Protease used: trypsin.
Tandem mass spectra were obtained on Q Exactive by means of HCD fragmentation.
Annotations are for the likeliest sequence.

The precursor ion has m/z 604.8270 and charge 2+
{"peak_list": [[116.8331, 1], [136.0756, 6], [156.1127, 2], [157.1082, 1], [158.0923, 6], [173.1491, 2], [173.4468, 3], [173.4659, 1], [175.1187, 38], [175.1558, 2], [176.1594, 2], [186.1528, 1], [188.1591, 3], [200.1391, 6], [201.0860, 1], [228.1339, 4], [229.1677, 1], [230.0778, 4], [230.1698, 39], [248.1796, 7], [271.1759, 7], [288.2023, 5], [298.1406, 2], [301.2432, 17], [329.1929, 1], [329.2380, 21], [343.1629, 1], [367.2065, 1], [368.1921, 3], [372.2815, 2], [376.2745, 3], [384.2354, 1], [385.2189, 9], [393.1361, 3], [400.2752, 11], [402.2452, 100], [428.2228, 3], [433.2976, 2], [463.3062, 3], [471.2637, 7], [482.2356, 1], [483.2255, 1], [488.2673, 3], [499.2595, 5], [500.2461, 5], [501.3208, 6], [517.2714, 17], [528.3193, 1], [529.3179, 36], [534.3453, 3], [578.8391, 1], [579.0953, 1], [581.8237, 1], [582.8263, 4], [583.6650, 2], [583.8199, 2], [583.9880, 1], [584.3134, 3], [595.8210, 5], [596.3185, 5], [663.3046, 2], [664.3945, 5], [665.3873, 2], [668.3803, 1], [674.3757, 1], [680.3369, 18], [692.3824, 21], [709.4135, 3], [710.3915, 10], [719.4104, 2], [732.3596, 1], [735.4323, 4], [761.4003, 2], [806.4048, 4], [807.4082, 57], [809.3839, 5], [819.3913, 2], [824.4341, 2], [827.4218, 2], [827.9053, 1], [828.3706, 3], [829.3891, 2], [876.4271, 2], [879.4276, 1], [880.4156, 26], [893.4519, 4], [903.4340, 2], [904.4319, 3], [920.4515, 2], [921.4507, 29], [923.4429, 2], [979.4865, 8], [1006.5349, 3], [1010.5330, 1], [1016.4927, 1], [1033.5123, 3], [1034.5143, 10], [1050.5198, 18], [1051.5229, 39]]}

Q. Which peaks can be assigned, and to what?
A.
136.0756 → imm. Y
157.1082 → y1-H2O
158.0923 → y1-NH3
175.1187 → y1
200.1391 → int NI-CO
201.0860 → int AE
228.1339 → int NI
230.0778 → int N(deam)N
230.1698 → cleaved tag
271.1759 → y2-NH3
288.2023 → y2
301.2432 → a1
329.2380 → b1
343.1629 → int N(deam)NI
372.2815 → a2
384.2354 → y3-H2O
385.2189 → y3-NH3
400.2752 → b2
402.2452 → y3
499.2595 → y4-H2O
500.2461 → y4-NH3
501.3208 → a3
517.2714 → y4
529.3179 → b3
595.8210 → precursor-H2O 2+
596.3185 → precursor-NH3 2+
663.3046 → y5-NH3
674.3757 → b4-H2O
680.3369 → y5
692.3824 → b4
807.4082 → b5
809.3839 → y6
880.4156 → y7
893.4519 → a6
903.4340 → b6-H2O
904.4319 → b6-NH3
921.4507 → b6

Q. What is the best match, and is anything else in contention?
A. (tmt)-VAEYN(deam)NIR - 0.99

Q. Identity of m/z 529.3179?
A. m/z 529.3179 is labelled b3, which refers to the first 3 residues (VAE), charge 1+.